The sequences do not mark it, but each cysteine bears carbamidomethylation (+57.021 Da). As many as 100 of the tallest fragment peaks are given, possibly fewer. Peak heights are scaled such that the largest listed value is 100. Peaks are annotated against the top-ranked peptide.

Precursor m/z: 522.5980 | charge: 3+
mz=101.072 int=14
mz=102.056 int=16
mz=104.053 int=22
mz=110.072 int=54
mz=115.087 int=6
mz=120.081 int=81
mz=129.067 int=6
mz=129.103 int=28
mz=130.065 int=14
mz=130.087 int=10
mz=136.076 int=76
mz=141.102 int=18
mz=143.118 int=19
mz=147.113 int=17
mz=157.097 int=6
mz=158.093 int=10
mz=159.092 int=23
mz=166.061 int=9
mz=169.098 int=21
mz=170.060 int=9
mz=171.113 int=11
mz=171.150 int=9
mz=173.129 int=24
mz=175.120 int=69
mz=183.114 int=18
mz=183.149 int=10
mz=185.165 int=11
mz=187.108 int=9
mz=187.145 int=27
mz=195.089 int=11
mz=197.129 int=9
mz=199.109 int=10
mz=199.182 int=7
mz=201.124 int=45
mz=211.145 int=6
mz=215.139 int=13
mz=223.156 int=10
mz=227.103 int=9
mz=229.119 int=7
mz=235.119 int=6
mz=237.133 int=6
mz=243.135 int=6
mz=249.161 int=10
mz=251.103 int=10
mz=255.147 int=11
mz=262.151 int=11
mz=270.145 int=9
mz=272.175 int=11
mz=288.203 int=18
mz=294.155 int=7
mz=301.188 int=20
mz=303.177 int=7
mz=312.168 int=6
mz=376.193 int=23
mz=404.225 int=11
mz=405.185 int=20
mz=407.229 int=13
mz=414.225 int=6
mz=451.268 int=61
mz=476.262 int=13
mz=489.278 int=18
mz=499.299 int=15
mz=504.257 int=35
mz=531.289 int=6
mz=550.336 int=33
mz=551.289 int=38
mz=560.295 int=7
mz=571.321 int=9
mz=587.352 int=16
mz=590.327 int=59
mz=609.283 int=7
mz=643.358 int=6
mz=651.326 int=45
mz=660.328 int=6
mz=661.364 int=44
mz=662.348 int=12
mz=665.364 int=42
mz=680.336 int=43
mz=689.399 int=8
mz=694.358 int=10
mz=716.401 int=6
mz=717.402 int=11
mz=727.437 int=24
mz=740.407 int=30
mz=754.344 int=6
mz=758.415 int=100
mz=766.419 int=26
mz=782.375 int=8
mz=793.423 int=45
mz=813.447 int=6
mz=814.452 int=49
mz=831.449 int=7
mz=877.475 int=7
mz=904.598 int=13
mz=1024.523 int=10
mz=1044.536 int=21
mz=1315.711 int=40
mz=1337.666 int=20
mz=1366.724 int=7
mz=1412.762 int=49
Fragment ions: 175.120 -> y1 +R; 288.203 -> y2 +I; 451.268 -> y3 +Y; 550.336 -> y4 +V; 665.364 -> y5 +D; 766.419 -> y6 +T; 1337.666 -> y11; 229.119 -> b2 +EV; 158.093 -> y1-NH3; 660.328 -> y11-H2O 2+; 405.185 -> b4-H2O; 504.257 -> b5-H2O; 651.326 -> b6-H2O; 782.375 -> b7-H2O; 102.056 -> a1; 201.124 -> a2; 294.155 -> internal-VGH; 104.053 -> imm M; 110.072 -> imm H; 120.081 -> imm F; 136.076 -> imm Y
Rank 1: EVGHVFMTDVYIR [99%]
Molecular formula: C71H108N18O20S | Intensity explained: 35% | Cleavages seen: 7 of 12 | Precursor neutral mass: 1564.772 Da

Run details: The sample under study is from Trypanosoma brucei. Sample conditions: material: cells; time: bloodstream form. The protein sample was treated with trypsin for digestion. Run on Q Exactive. Fragment m/z values are singly charged equivalents where a charge could be assigned, and as recorded otherwise.